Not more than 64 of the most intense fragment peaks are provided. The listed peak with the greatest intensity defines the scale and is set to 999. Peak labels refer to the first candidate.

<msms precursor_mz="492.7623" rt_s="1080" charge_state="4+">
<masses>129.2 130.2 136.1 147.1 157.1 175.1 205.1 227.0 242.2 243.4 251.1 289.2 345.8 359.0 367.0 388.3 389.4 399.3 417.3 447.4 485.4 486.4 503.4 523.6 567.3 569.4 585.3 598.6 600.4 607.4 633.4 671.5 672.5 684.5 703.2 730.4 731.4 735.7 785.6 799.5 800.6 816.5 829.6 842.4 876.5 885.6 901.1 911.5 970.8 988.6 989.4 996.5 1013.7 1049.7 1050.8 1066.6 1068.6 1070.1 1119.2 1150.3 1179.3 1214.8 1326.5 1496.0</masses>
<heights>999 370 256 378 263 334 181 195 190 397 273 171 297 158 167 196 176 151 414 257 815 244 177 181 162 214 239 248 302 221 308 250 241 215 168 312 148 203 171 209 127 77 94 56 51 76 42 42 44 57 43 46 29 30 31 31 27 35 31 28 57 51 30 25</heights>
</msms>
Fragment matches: no ion series assigned
First choice: no peptide assigned
Observed mass: 1967.020 Da

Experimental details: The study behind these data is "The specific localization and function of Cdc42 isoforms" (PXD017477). Organism: Homo sapiens. The study asks whether the two splice isoforms of CDC42, the ubiquitous (CDC42u) and the brain isoform (CDC42b), bind different partners. GFP-tagged constitutively active forms of each isoform, and a GFP-only control, were expressed in HEK cells and pulled down with GFP-Trap beads. Co-precipitated proteins were identified by LC-MS/MS with 4 replicates per condition. Experimental condition: strain: HEK; material: cell lysate; extract: GFP-Trap immunoprecipitation, on-bead trypsin/LysC digest; time: 2 days after transfection. Proteins were proteolysed with trypsin. Peptides were fragmented with HCD and the spectra were recorded on Orbitrap Fusion. Fragment tolerance: 0.5 m/z.